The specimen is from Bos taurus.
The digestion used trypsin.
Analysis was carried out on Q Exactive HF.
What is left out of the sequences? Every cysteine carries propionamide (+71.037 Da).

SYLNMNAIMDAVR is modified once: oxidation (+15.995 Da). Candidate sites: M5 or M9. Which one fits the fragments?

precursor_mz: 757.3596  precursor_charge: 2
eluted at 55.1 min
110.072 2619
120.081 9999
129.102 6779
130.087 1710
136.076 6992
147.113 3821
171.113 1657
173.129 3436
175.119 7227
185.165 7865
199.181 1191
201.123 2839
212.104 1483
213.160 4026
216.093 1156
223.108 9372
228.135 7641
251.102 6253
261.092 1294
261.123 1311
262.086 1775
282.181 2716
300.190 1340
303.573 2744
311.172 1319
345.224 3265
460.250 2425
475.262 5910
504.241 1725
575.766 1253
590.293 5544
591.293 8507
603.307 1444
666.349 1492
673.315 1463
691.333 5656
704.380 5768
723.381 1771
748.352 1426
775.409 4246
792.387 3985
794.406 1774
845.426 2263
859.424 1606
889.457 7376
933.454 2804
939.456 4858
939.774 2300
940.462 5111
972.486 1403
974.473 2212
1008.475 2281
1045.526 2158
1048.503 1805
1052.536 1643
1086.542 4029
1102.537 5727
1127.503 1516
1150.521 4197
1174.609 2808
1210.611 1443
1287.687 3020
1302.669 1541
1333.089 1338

The position is M5, as in SYLNM(+15.99)NAIMDAVR. y(5) at 591.293, y(6) at 704.380 and y(8) at 889.457: consistent with M5, not with M9.

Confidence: 0.99
Peak identities: immonium Y (136.076), y(1) (175.119), a(2) (223.108), b(2) (251.102), y(3) (345.224), y(4) (460.250), y(10)++ (575.766), y(5) (591.293), y(6) (704.380), parent-H2O++ (748.352), y(7) (775.409), b(8)-CH4SO (859.424), y(8) (889.457), y(9)-CH4SO (972.486), y(10)-CH4SO (1086.542), y(10) (1150.521)